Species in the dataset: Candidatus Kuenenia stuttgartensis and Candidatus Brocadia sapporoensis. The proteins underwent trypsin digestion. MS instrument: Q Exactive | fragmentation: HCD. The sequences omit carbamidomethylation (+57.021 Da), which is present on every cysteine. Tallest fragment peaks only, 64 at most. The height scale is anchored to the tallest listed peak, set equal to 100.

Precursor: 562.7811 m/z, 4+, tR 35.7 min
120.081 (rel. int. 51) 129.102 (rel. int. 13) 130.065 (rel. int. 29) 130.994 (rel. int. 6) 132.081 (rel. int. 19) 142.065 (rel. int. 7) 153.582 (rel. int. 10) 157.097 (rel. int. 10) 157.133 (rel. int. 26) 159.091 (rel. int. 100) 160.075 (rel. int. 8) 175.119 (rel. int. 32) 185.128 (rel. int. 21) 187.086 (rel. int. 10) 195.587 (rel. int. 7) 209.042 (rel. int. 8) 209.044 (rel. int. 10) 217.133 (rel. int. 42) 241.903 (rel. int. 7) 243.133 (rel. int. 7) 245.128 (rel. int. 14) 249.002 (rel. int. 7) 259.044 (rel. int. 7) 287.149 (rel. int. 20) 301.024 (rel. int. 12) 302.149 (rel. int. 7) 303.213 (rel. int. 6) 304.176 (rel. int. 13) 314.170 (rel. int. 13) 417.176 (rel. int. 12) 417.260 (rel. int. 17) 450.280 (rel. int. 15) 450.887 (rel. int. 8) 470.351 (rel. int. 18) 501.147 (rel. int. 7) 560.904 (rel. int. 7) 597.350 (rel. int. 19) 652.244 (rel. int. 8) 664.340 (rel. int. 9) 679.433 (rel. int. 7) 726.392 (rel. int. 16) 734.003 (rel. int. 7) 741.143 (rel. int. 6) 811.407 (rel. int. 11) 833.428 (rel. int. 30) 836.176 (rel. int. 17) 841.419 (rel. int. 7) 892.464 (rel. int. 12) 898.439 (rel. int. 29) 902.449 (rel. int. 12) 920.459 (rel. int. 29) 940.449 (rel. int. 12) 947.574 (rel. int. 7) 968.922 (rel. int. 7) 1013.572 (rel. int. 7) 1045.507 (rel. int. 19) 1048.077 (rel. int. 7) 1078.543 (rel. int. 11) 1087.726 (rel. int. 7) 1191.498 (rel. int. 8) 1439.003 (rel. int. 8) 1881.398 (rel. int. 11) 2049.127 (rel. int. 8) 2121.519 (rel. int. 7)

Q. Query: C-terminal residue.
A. Arginine, symbol R.

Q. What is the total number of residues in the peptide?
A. Its length is 18 residues.

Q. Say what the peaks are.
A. {"120.08": "immonium F", "159.09": "immonium W", "175.12": "y1", "217.13": "y3-17^2+", "245.13": "PF internal", "287.15": "b2-17", "302.15": "PFG internal", "303.21": "y2", "304.18": "b2", "417.18": "PFGD internal", "417.26": "b3", "450.28": "y3", "597.35": "y4", "726.39": "y5", "833.43": "b7", "841.42": "y6", "892.46": "a8", "898.44": "y7", "902.45": "b8-18", "920.46": "b8", "1045.51": "y8"}

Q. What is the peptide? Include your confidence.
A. FRLPFGDSWPFGDEFFKR
Probability correct: 99%

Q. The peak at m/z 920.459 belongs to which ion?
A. m/z 920.459 = b8; the first 8 residues (FRLPFGDS), charge 1+.

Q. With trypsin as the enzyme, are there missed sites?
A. Cleavage did not occur after R2 and K17; the total is 2.